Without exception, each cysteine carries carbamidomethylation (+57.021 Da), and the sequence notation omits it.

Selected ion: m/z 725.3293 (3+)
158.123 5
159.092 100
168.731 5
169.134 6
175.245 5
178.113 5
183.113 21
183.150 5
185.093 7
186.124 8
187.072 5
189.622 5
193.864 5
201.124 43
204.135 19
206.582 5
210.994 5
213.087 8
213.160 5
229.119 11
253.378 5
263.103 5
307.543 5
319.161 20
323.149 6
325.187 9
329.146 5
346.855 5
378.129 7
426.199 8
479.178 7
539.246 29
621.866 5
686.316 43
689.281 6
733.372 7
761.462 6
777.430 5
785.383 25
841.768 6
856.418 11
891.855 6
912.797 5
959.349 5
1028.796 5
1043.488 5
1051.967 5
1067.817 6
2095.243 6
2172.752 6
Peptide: EVFDDTPDVNWAVFGYDGK (probable)
Molecular formula: C100H136N22O33
Error: +0.9 ppm
Share of listed intensity explained: 65%
Matched peaks: 159.09 = immonium W | 185.09 = int(PD-CO) | 186.12 = y2-H2O | 201.12 = a2 | 204.14 = y2 | 213.09 = int(PD) | 229.12 = b2 | 263.10 = int(FD) | 319.16 = y3 | 329.15 = int(DVN) | 378.13 = int(FDD) | 426.20 = int(PDVN) | 479.18 = int(FDDT) | 539.25 = y5 | 686.32 = y6 | 689.28 = b6-H2O | 785.38 = y7 | 856.42 = y8

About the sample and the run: The peptides result from digestion with trypsin. MS used: Q Exactive.